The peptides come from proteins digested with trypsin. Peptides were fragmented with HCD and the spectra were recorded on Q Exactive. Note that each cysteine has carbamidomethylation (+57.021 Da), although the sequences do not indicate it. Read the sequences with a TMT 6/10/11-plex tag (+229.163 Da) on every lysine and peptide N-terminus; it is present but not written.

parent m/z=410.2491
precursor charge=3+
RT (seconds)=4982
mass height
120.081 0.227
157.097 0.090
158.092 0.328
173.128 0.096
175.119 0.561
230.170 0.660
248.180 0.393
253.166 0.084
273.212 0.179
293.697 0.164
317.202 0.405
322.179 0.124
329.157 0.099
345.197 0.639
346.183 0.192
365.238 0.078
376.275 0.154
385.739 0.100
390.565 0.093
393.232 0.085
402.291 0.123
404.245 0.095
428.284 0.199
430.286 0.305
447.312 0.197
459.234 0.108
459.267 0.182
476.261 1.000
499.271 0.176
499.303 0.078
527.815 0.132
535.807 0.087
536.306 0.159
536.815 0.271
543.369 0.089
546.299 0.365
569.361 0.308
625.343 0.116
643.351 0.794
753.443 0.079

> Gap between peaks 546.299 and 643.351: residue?
Gap: 97.052 | Match: proline (P) | Residue mass: 97.053

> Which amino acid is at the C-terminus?
Arginine, symbol R.

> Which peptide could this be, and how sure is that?
1. SLRPSLNGR (99%)

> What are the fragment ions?
175.119 [y1], 346.183 [y3], 459.267 [y4], 546.299 [y5], 643.351 [y6], 322.179 [y6(2+)], 317.202 [b1], 430.286 [b2], 293.697 [b3(2+)], 385.739 [b5(2+)], 499.303 [b7(2+)], 527.815 [b8(2+)], 158.092 [y1-NH3], 329.157 [y3-NH3], 625.343 [y6-H2O], 569.361 [b3-NH3], 753.443 [b5-NH3], 402.291 [a2], 404.245 [prec-H2O(3+)], 230.170 [tag ion]

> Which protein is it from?
Filamin A-interacting protein 1-like (FILIP1L, Q4L180), residues 780 to 788.